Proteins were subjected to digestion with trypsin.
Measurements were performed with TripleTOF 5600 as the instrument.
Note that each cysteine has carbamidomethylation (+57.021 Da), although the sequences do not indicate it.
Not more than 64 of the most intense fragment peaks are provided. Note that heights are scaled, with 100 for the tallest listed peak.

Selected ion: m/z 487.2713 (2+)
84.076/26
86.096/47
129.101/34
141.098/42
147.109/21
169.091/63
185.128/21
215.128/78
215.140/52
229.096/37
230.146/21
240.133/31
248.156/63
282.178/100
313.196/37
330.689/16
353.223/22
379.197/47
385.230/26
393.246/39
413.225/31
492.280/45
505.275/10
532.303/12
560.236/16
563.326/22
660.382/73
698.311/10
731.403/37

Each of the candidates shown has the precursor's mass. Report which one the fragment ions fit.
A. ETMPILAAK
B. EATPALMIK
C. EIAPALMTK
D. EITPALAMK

Selected: C, EIAPALMTK.

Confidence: near certain, 99%
Interpreted peaks: {"147.109": "y1", "248.156": "y2", "379.197": "y3", "492.280": "y4", "563.326": "y5", "660.382": "y6", "330.689": "y6^2", "731.403": "y7", "129.101": "y1-H2O", "230.146": "y2-H2O", "215.140": "a2", "240.133": "int. APA", "282.178": "int. IAP", "86.096": "imm L/I"}